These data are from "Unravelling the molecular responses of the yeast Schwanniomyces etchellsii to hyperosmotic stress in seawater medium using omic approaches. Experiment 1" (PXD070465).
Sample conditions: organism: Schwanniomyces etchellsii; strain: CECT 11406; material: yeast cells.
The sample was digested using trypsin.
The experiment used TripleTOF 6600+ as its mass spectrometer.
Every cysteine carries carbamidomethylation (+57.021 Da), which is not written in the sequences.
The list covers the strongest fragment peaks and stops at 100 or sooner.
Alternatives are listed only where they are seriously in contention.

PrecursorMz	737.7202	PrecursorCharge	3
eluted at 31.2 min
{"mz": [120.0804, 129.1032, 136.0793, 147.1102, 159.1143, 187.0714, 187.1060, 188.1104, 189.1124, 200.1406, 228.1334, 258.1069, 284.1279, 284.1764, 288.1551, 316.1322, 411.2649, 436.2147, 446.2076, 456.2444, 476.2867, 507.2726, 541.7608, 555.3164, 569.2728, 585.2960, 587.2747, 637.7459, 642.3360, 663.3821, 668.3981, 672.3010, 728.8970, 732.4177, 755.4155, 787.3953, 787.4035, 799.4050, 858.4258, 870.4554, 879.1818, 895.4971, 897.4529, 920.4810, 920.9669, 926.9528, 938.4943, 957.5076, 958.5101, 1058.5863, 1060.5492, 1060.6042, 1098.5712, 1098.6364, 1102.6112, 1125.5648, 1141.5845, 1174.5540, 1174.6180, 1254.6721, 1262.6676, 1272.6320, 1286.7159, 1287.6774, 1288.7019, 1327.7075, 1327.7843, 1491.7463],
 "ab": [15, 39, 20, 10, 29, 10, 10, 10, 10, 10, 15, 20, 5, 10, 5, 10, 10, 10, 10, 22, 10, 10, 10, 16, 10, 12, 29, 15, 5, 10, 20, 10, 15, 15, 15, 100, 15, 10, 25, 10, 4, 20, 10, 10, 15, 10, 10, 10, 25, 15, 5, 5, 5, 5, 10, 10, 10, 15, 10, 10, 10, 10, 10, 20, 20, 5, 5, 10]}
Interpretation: GAVDLVLSEQEIVAPESIDAR
Match confidence: confident
Modifications: none
Elemental formula: C95H159N25O35
Calculated monoisotopic mass: 2210.1430 Da
Precursor mass error: -1.9 ppm
Intensity explained: 27%
Backbone bonds with an ion: 10 of 20
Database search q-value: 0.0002
Order taken from the database: G1-V3, D4-L5, Q10-E11, P15-R21
What each peak is: y7 = 787.3953, y8 = 858.4258, y9 = 957.5076, y12 = 1327.7075, b3 = 228.1334, b5 = 456.2444, b6 = 555.3164, b7 = 668.3981, b8 = 755.4155, b11 = 1141.5845, b12 = 1254.6721, a3 = 200.1406